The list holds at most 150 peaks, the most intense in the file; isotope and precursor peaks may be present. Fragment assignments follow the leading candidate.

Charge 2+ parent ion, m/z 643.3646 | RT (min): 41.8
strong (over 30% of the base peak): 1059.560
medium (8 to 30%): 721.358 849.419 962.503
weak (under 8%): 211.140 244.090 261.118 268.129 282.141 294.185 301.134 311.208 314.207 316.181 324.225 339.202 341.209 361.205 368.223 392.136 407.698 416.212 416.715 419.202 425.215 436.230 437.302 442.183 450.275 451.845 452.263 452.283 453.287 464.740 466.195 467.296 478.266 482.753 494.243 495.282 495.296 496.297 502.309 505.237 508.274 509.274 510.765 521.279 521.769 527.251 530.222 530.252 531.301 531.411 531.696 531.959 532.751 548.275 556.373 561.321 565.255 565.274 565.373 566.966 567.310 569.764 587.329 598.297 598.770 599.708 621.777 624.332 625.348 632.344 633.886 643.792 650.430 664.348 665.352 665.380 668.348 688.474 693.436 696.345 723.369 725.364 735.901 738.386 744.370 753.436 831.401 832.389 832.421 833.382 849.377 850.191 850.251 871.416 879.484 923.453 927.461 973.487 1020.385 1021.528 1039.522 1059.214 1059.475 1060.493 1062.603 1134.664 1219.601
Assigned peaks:
436.23 y3 +NFR
565.27 y4 +E
664.35 y5 +V
721.36 y6 +G
849.42 y7 +Q
425.22 y7²⁺
962.50 y8 +L
1059.56 y9 +P
324.23 b3 +LIP
565.37 b5 +LQ
419.20 y3-NH3
831.40 y7-H2O
832.39 y7-NH3
416.21 y7-H2O²⁺
521.28 y9-H2O²⁺
521.77 y9-NH3²⁺
244.09 int(EN)
339.20 int(PLQ)
452.28 int(IPLQ)
624.33 int(PLQGVE)
665.35 y5 isotope
Candidate: LIPLQGVENFR
Estimated confidence: 0.99
Other contenders: none close
PTMs: none; Monoisotopic mass: 1284.7190 Da; Mass error: -3.4 ppm; Share of listed intensity explained: 70%; Bond coverage: 7 of 10; Observed mass: 1284.715 Da; Order taken from the database: N9-R11

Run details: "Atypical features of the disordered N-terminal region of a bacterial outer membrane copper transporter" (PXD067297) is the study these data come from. The biological material was derived from Caulobacter vibrioides NA1000. Recorded for this sample: strain: NA1000; medium: PYE. The proteins were cleaved with trypsin. The mass spectrometer was timsTOF Pro.